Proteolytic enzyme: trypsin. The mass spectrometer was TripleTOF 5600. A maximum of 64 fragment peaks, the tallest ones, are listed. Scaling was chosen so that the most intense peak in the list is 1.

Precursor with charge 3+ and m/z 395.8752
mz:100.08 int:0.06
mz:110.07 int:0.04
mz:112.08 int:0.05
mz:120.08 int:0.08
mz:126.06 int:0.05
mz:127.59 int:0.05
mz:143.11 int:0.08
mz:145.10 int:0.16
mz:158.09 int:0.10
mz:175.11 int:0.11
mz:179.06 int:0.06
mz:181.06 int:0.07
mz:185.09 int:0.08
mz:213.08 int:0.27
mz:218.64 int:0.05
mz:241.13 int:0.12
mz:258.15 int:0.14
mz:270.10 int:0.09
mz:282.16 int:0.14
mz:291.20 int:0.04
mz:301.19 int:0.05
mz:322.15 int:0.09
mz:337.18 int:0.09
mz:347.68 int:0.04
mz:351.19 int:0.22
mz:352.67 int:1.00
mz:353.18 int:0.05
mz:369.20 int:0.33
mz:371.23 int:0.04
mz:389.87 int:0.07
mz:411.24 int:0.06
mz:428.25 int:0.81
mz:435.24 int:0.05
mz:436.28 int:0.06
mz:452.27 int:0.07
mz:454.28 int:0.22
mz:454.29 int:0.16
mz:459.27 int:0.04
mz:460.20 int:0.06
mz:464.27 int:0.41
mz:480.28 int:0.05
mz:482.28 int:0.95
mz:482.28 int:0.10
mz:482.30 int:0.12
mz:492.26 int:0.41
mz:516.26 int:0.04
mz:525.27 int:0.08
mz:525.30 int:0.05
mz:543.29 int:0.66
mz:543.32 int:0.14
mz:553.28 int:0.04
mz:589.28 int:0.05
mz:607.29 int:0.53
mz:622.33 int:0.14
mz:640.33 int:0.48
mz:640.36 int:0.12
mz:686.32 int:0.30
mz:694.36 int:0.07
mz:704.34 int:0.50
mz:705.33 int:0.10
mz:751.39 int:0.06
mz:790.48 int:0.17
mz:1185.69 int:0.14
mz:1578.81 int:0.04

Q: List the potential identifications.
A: (itraq4)-HSLPDGLM(ox)R
Match confidence: 0.99
Other candidates: none close

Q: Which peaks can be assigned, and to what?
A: 322.15 is y2; 435.24 is y3; 492.26 is y4; 607.29 is y5; 704.34 is y6; 352.67 is y6++; 282.16 is b1; 369.20 is b2; 482.28 is b3; 694.36 is b5; 751.39 is b6; 258.15 is y2-CH4SO; 543.29 is y5-CH4SO; 589.28 is y5-H2O; 686.32 is y6-H2O; 351.19 is b2-H2O; 464.27 is b3-H2O; 454.29 is a3; 389.87 is prec-H2O+++

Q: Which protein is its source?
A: Adenosylhomocysteinase 1 (SAHH1, O23255), residues 246 to 254; it is shared, with other genes numbering 4.

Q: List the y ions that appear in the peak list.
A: y2, y3, y4, y5 and y6.

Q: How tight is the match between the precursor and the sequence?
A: Theoretical m/z 395.8771; mass error -4.7 ppm.

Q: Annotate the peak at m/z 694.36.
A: The identity of the m/z 694.36 peak is b5: the first 5 residues (HSLPD), charge 1+.